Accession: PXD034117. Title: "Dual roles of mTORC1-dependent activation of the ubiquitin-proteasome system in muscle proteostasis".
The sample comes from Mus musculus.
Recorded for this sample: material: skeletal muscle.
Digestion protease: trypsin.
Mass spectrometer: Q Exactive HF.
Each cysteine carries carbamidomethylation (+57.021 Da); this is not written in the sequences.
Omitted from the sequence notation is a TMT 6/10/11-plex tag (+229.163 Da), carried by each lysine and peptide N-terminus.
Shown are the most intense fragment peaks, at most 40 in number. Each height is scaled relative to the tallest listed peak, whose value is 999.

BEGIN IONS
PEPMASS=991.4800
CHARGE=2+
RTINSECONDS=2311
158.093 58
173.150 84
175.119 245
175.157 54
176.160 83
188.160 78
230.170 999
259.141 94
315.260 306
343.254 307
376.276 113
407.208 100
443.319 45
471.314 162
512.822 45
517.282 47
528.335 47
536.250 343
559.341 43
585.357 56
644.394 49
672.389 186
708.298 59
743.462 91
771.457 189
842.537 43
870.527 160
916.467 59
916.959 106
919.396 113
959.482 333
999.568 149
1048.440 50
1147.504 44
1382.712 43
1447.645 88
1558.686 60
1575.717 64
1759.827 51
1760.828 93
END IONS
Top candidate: IQGGSVVEM[Oxidation]QGDEMTR
Chance of being right: 0.99
Could also be: nothing close
PTMs: oxidation on M9
Formula: C77[13C]4H137N22[15N]O30S2
Calculated mass: 1980.9448 Da
Mass error: +0.3 ppm
Explained intensity: 82%
Backbone bonds with an ion: 12 of 15
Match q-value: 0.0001
Protein's organism: Mus musculus
Neutral mass: 1980.945 Da
Order taken from the database: M9-Q10, G11-D12, M14-T15
Peak identities:
| m/z | ion |
|---|---|
| 175.119 | y1 +R |
| 407.208 | y3 +MT |
| 536.250 | y4 +E |
| 708.298 | y6 +GD |
| 343.254 | b1 +I |
| 471.314 | b2 +Q |
| 528.335 | b3 +G |
| 585.357 | b4 +G |
| 672.389 | b5 +S |
| 771.457 | b6 +V |
| 870.527 | b7 +V |
| 999.568 | b8 +E |
| 158.093 | y1-NH3 |
| 259.141 | y2-NH3 |
| 919.396 | y8-CH4SO |
| 1048.440 | y9-CH4SO |
| 1147.504 | y10-CH4SO |
| 1447.645 | y14-CH4SO |
| 1575.717 | y15-CH4SO |
| 1382.712 | b12-CH4SO |
| 315.260 | a1 |
| 443.319 | a2 |
| 644.394 | a5 |
| 743.462 | a6 |
| 959.482 | prec-CH4SO²⁺ |
| 230.170 | tag ion |